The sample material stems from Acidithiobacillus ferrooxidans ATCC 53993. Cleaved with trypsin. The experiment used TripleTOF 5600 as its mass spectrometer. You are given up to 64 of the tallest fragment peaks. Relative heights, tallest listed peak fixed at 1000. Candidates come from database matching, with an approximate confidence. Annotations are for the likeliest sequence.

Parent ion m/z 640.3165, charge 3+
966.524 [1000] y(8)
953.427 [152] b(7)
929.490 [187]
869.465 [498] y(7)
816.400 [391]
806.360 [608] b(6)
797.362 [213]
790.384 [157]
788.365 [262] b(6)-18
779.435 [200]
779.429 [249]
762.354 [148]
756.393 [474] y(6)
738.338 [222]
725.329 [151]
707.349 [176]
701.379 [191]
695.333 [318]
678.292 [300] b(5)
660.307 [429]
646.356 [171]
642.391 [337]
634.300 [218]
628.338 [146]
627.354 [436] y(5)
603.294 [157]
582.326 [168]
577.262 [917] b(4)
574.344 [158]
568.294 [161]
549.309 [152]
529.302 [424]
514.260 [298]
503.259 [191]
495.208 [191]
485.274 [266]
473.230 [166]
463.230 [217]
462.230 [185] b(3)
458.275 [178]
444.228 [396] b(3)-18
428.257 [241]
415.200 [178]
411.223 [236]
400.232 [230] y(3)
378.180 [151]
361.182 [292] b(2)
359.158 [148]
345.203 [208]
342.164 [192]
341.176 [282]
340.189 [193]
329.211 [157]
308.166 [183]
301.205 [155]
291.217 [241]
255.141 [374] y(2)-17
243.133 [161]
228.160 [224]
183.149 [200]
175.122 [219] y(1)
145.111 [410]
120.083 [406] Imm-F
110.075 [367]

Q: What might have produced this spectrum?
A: (itraq4)-TDTDTQFPLELNQPR 99%

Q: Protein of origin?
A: (Fe-S)-binding protein (DN052_12620, A0A2W1K1M2), residues 2 to 16.

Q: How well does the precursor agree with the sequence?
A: Theory gives m/z 640.3257; the error is then -14.4 ppm.

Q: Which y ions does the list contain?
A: y1, y3, y5, y6, y7 and y8.

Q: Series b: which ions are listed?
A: b2, b3, b4, b5, b6 and b7.